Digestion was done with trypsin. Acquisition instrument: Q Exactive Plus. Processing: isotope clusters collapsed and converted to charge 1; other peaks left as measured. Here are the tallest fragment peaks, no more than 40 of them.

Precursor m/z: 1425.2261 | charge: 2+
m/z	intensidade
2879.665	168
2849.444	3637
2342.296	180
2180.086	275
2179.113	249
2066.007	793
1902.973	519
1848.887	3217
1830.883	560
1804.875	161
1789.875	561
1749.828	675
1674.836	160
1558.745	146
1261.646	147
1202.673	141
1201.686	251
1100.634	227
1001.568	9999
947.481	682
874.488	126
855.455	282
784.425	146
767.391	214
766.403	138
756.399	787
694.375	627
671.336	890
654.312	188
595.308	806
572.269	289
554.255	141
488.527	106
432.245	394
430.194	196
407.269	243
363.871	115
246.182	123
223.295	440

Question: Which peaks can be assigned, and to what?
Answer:
m/z 246.182: y2 +VK
m/z 432.245: y4 +GE
m/z 595.308: y5 +Y
m/z 694.375: y6 +V
m/z 1001.568: y9 +PPI
m/z 1100.634: y10 +V
m/z 1201.686: y11 +T
m/z 1674.836: y15
m/z 1789.875: y16 +D
m/z 1902.973: y17 +L
m/z 2066.007: y18 +Y
m/z 2179.113: y19 +L
m/z 572.269: b6
m/z 671.336: b7 +V
m/z 784.425: b8 +L
m/z 947.481: b9 +Y
m/z 1749.828: b16
m/z 1848.887: b17 +V
m/z 554.255: b6-H2O
m/z 654.312: b7-NH3
m/z 766.403: b8-H2O
m/z 767.391: b8-NH3
m/z 1830.883: b17-H2O
m/z 2849.444: prec
m/z 430.194: internal-NSEV

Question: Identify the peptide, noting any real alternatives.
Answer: AGINSEVLYLDDDDKTVPPIVYGEVK
Posterior probability: 99%
Close rivals: nothing close